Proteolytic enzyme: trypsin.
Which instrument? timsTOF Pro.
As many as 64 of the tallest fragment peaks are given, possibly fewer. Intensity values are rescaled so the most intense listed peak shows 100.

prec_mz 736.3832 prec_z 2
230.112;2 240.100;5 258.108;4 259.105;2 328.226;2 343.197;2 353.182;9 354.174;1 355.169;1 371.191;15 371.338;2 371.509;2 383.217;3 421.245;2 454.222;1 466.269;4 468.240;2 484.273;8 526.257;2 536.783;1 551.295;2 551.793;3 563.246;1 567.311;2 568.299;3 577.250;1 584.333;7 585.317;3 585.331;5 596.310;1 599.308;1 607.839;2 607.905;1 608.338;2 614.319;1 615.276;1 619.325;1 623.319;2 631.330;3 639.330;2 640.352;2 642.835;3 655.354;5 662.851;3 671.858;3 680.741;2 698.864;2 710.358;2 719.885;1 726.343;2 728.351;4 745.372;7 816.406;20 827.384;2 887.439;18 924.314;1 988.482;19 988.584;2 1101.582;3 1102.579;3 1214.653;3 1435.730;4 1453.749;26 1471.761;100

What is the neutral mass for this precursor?
1470.752 Da, calculated as (m/z − 1.00728) × 2.

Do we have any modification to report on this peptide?
No.

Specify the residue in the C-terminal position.
The residue is arginine (R).

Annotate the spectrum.
ion	m/z
a2	230.112
b2-H2O	240.100
b2	258.108
a3	343.197
b3-H2O	353.182
b3	371.191
y3	383.217
b4-H2O	466.269
b4	484.273
y10 2+	551.295
b5-H2O	567.311
b5-NH3	568.299
b5	585.317
y11 2+	607.839
y11 2+ isotope	608.338
y5	631.330
b6-NH3	639.330
y12-H2O 2+	662.851
y12 2+	671.858
b7-NH3	710.358
y6-NH3	728.351
y6	745.372
y7	816.406
y8	887.439
y9	988.482
y10	1101.582
y10 isotope	1102.579
y11	1214.653
parent	1471.761

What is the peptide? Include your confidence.
EQILTAANFTAHR, 99%

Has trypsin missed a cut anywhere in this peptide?
It has none.

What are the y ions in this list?
y3, y5, y6, y7, y8, y9, y10, y11 and y12.

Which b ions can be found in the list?
b2, b3, b4 and b5.